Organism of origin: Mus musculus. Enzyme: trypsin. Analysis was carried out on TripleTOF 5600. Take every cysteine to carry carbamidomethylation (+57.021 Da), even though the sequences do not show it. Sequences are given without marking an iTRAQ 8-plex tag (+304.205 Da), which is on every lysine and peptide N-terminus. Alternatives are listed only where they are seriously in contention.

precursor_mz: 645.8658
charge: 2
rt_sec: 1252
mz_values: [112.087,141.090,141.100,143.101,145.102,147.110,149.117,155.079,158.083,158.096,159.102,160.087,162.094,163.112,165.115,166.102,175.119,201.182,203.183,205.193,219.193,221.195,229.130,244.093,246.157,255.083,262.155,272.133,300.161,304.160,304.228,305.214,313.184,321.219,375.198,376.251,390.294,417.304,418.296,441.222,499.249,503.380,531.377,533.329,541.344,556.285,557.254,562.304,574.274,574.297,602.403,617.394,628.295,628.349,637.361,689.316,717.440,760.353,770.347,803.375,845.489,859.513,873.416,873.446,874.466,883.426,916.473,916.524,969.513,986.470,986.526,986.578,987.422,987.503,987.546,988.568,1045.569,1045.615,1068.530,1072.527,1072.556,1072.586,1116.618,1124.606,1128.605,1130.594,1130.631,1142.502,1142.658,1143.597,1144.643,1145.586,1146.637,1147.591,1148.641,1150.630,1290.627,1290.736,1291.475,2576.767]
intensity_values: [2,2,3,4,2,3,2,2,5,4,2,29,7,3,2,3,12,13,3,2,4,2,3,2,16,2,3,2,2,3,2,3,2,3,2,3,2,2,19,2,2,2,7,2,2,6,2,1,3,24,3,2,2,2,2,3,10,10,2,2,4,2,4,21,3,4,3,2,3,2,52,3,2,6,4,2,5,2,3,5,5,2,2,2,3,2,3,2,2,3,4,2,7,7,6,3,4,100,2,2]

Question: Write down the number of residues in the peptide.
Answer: Length: 9 residues.

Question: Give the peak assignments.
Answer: {"y1+": 175.119, "y2+": 246.157, "y3+": 375.198, "y5+": 574.297, "y6+": 689.316, "y7+": 760.353, "y8+": 873.446, "b1+": 418.296, "b2+": 531.377, "b4+": 717.440, "b5+": 845.489, "b6+": 916.524, "b7+": 1045.569, "b8+": 1116.618, "y2-NH3+": 229.130, "y5-H2O+": 556.285, "a2+": 503.380, "precursor-NH3++": 637.361, "imm(R-NH3)": 112.087, "intact tag": 305.214}

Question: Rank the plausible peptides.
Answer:
* LLADQAEAR	firm, 99%

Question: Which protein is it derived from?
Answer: Large ribosomal subunit protein eL19 (Rpl19, P84099), residues 154 to 162.

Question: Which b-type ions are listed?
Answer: b1, b2, b4, b5, b6, b7 and b8.

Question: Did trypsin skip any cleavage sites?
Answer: Missed cleavages: none.

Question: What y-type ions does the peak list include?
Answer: y1, y2, y3, y5, y6, y7 and y8.